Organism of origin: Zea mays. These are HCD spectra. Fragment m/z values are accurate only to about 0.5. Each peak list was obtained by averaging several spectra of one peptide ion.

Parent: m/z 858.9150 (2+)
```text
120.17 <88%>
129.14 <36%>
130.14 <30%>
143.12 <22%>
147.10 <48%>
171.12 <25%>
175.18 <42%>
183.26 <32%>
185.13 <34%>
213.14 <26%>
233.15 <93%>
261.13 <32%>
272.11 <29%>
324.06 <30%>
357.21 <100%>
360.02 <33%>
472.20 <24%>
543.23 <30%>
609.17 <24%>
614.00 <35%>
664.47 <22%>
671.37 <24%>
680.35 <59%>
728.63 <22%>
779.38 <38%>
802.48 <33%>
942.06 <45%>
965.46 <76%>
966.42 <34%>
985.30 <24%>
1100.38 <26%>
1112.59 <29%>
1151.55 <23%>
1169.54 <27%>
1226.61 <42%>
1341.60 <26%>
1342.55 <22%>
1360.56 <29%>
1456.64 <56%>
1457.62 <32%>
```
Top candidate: IFDDGGFGEVHADPIK
Estimated probability: 0.99
Lower-ranked matches: none in contention
PTMs: none
Bonds covered: 13 of 15
Stretches of unproven order: G8-E9, P14-I15
Annotated peaks:
y1	147.10
y3	357.21
y4	472.20
y5	543.23
y6	680.35
y7	779.38
y9	965.46
y10	1112.59
y11	1169.54
y12	1226.61
y12^2	614.00
y13	1341.60
y13^2	671.37
y14	1456.64
y15^2	802.48
b2	261.13
b13	1360.56
y1-H2O	129.14
y11-H2O	1151.55
a2	233.15
immonium F	120.17
y9 13C	966.42